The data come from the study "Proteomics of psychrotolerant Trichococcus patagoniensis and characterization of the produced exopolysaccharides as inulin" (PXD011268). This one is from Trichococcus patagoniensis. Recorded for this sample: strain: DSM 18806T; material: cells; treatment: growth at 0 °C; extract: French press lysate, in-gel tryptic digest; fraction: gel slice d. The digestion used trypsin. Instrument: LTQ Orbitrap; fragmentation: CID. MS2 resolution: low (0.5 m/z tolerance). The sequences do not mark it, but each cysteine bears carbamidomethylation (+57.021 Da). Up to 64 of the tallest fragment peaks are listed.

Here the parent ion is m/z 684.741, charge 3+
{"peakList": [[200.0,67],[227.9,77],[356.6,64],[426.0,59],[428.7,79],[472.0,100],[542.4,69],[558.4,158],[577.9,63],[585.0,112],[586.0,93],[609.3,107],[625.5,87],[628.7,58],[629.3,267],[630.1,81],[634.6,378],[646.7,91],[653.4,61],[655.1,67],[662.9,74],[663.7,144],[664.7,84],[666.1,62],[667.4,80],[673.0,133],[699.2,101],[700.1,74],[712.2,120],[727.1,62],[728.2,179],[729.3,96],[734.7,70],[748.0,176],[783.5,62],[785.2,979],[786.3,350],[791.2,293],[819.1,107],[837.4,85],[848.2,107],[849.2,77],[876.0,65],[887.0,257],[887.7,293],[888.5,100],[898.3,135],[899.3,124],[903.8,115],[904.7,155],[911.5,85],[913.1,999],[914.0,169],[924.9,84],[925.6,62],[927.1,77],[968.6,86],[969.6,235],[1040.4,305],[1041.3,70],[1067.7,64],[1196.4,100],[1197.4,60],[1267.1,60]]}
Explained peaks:
629.3: y7
728.2: y8 +V
785.2: y9 +G
898.3: y10 +L
791.2: y16++
848.2: y17++ +D
913.1: y18++ +E
646.7: y19+++ +I
227.9: b2 +NI
472.0: b4 +ED
585.0: b5 +I
542.4: b9++
634.6: b11++ +AL
662.9: b12++ +G
712.2: b13++ +V
748.0: b14++ +A
783.5: b15++ +A
819.1: b16++ +A
924.9: b18++ +IV
903.8: y18-H2O++
200.0: a2
969.6: y19++ or y11
729.3: y8 iso1
786.3: y9 iso1
Suggested sequence: NIEDIKKLEALGVAAAIVGK
Confidence: 99%
Modified residues: none
Explained intensity: 56%
Backbone bonds with an ion: 14 of 19
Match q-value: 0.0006
From protein: 1-(5-phosphoribosyl)-5-[(5-phosphoribosylamino)methylideneamino] imidazole-4-carboxamide isomerase (hisA, A0A2T5IDA0)
Residues: 203-222
Taxon: Trichococcus patagoniensis
Observed mass: 2051.201 Da
Stretches of unproven order: K6-E9, I17-V18, G19-K20